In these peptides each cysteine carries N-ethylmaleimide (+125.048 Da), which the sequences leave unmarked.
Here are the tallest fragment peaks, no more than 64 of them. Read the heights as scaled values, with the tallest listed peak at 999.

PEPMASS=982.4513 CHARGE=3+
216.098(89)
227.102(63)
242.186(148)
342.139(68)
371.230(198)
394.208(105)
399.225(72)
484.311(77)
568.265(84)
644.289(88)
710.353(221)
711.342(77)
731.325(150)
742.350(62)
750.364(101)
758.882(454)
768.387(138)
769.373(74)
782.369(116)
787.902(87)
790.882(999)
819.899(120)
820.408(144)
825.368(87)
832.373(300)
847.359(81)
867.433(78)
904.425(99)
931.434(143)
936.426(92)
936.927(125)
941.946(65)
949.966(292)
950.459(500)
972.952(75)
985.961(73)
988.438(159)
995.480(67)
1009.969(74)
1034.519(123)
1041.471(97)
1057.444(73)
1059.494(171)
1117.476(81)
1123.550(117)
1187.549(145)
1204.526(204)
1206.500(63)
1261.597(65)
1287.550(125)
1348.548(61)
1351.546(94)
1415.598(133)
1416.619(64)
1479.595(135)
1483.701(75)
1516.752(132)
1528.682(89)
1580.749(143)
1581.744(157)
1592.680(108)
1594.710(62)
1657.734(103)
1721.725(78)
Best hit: SGASGPENFQVGSM[+15.9949]PPAQQQVTSGQM[+15.9949]HR
Certainty: 90%
Modifications: oxidation on M14 and oxidation on M26 | Precursor mass error: +4.4 ppm | Share of listed intensity explained: 51% | Residues whose order the peaks leave open: S1-A3, S4-F9, G12-M14, P16-Q18, G24-R28
Peak labels: 216.098 b3 | 342.139 b5-H2O | 394.208 internal PPAQ | 644.289 y5 | 710.353 y13-CH4SO 2+ | 731.325 y6 | 742.350 y13 2+ | 758.882 y14-CH4SO 2+ | 782.369 y14-NH3 2+ | 790.882 y14 2+ | 832.373 y7 | 847.359 b9 | 904.425 y17-CH4SO 2+ | 931.434 y8 | 936.426 y17 2+ | 936.927 y17 2+ isotope | 985.961 y18 2+ | 1041.471 y9-H2O | 1057.444 b11-NH3 | 1059.494 y9 | 1123.550 y10-CH4SO | 1187.549 y10 | 1348.548 b14-NH3 | 1483.701 y13 | 1516.752 y14-CH4SO | 1580.749 y14 | 1581.744 y14 isotope

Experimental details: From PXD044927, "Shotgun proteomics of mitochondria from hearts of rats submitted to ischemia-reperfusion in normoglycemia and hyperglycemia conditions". The sample under study is from Rattus norvegicus. Mitochondria isolated from perfused hearts; proteins briefly run into SDS-PAGE, single band excised, trypsin digested; label-free LC-MS/MS on Q Exactive HF. The sample: material: cardiac mitochondria; treatment: ex vivo ischemia-reperfusion; medium: hyperglycemic Krebs-Henseleit buffer. Proteins were proteolysed with trypsin. The measurements were made on Q Exactive HF.